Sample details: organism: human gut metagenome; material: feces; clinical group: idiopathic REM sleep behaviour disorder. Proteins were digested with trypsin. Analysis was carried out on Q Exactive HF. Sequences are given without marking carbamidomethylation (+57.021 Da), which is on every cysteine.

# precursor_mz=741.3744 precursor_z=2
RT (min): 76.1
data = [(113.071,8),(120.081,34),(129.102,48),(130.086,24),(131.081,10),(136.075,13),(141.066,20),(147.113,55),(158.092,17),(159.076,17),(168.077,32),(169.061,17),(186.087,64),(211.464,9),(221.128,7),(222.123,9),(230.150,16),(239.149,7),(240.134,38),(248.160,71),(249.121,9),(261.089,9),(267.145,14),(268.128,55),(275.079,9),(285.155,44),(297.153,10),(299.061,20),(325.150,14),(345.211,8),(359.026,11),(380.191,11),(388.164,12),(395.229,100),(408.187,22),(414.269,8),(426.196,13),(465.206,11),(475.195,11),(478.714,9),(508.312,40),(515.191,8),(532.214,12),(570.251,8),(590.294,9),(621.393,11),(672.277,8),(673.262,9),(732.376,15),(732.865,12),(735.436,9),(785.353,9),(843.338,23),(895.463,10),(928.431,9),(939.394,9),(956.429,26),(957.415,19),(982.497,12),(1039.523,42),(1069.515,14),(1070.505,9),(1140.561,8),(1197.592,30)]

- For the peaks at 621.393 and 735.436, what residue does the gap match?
  Observed 114.043, residue mass 114.043, matched to asparagine (N).

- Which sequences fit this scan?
  QGVGTGSCNLIFTK - very strong

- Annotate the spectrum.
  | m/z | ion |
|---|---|
| 120.081 | imm F |
| 129.102 | y1-H2O |
| 130.086 | y1-NH3 |
| 131.081 | int GT-CO |
| 141.066 | int GT-H2O |
| 147.113 | y1 |
| 158.092 | a2 |
| 159.076 | int GT |
| 168.077 | b2-H2O |
| 169.061 | b2-NH3 |
| 186.087 | b2 |
| 221.128 | int FT-CO |
| 230.150 | y2-H2O |
| 248.160 | y2 |
| 249.121 | int FT |
| 267.145 | b3-H2O |
| 268.128 | b3-NH3 |
| 275.079 | int CN |
| 285.155 | b3 |
| 325.150 | b4-NH3 |
| 388.164 | int CNL |
| 395.229 | y3 |
| 426.196 | b5-NH3 |
| 475.195 | int SCNL |
| 508.312 | y4 |
| 570.251 | b7-NH3 |
| 590.294 | y11-H2O^2 |
| 621.393 | y5 |
| 732.865 | p-NH3^2 |
| 735.436 | y6 |
| 843.338 | b9-H2O |
| 895.463 | y7 |
| 956.429 | b10-H2O |
| 957.415 | b10-NH3 |
| 982.497 | y8 |
| 1039.523 | y9 |
| 1069.515 | b11-H2O |
| 1140.561 | y10 |
| 1197.592 | y11 |

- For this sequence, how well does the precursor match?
  The calculated m/z is 741.3745, so the error is -0.1 ppm.

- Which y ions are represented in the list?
  y1, y2, y3, y4, y5, y6, y7, y8, y9, y10 and y11.

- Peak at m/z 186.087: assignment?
  The m/z 186.087 peak is b2, meaning the first 2 residues (QG), charge 1+.